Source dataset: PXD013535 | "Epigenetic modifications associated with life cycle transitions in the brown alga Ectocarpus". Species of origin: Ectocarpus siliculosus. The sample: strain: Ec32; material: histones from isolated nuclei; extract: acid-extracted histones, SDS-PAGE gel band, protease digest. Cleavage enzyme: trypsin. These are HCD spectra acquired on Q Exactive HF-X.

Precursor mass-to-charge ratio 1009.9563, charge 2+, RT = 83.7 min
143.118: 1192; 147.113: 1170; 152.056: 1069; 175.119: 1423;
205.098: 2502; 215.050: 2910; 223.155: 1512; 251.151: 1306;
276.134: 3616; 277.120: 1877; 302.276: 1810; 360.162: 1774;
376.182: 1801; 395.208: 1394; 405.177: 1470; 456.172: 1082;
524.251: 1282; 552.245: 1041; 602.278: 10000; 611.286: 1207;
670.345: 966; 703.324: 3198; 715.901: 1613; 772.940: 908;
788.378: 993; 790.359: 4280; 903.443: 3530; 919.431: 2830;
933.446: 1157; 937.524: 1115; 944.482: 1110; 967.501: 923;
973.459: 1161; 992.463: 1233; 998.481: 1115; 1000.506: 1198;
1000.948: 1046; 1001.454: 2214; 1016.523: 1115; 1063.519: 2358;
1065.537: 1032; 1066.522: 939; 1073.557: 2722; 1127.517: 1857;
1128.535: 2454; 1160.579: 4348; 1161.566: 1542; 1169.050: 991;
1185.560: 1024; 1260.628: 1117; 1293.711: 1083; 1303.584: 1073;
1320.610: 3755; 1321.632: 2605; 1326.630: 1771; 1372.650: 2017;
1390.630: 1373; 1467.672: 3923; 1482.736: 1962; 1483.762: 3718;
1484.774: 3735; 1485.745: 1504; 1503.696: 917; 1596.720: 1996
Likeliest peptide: FGAFEFC[Carbamidomethyl]SGLLSTPEGGDK (confidence 90%)
Modifications: carbamidomethylation on C7
Error: -5.5 ppm
Matched intensity: 47%
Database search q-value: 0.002
Protein: Similar to Solute carrier family 25 (Mitochondrial carrier citrate transporter), member 1 (Esi_0166_0030, D7FMB0)
Protein positions: 85-103
Protein's organism: Ectocarpus siliculosus
Order taken from the database: F1-G2, P14-E15, G16-D18
Fragment assignments:
147.113 y1
205.098 b2
276.134 b3
277.120 internal FE
376.182 y4
405.177 internal GAFE
456.172 internal PEGGD
524.251 a5
552.245 b5
602.278 y6
703.324 y7
790.359 y8
903.443 y9
1000.948 precursor-18^2+
1001.454 precursor-17^2+
1016.523 y10
1073.557 y11
1160.579 y12
1303.584 y13-17
1320.610 y13
1467.672 y14
1596.720 y15